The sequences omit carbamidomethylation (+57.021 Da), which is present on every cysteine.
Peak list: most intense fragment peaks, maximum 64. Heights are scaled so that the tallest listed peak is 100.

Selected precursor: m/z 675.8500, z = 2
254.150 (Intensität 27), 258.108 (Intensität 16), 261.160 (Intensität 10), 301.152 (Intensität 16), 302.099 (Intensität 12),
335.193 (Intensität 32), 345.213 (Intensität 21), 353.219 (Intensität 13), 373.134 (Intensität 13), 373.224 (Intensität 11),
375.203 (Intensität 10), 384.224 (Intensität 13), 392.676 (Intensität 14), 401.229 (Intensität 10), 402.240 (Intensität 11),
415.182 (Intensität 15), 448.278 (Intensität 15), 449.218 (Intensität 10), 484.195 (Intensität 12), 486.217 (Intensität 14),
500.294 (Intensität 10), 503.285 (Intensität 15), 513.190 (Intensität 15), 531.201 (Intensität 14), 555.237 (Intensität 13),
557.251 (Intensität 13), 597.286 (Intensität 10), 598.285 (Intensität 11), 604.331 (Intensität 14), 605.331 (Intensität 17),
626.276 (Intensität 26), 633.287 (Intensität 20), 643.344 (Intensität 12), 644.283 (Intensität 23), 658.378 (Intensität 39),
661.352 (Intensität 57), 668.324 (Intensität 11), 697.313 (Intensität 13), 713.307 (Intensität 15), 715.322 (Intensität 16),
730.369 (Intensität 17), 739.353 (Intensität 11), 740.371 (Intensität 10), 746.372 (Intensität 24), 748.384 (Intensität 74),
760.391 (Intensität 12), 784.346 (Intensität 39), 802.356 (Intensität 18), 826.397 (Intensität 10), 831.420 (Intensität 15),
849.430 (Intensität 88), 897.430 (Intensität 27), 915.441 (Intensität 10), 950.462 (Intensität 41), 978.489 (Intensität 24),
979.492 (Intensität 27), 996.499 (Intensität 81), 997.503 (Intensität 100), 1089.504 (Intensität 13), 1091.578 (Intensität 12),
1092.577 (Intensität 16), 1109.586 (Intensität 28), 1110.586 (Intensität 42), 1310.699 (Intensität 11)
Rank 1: VFQEEIFGPVVS 0.70
Identified fragments: 605.33 (y6), 375.20 (b3), 633.29 (b5), 746.37 (b6), 950.46 (b8)

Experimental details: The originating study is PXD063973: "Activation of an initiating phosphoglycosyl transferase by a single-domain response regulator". Organism: Myxococcus xanthus DK 1622. Conditions of this sample: strain: DK1622 background; material: cells. Proteins were digested with trypsin. Measured on Orbitrap Exploris 480 (HCD).